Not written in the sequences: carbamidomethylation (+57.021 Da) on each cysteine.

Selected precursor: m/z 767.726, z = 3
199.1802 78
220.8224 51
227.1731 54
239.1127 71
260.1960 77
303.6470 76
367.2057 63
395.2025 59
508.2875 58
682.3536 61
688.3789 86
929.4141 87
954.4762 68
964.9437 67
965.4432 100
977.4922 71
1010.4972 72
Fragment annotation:
260.1960	y(2)
367.2057	a(4)
395.2025	b(4)
508.2875	b(5)
688.3789	y(12)++
929.4141	b(17)++
964.9437	b(18)++
965.4432	b(18)++ M+1
Best match: GVTHLDTSDYYGPHTVNALIK
Confidence: 0.90
Calculated mass: 2300.1437 Da | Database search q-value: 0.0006 | Source protein: Oxidoreductase (RAM_41750, A0A9R0P5V8) | Residues: 52-72 | Protein's organism: Amycolatopsis mediterranei | Measured neutral mass: 2300.156 Da | Order taken from the database: G1-H4, D6-D9, Y10-N17, I20-K21

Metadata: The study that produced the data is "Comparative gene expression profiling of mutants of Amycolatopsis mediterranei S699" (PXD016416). Sample: Amycolatopsis mediterranei S699. Recorded for this sample: material: cells. The protease here was trypsin. The instrument was Q Exactive.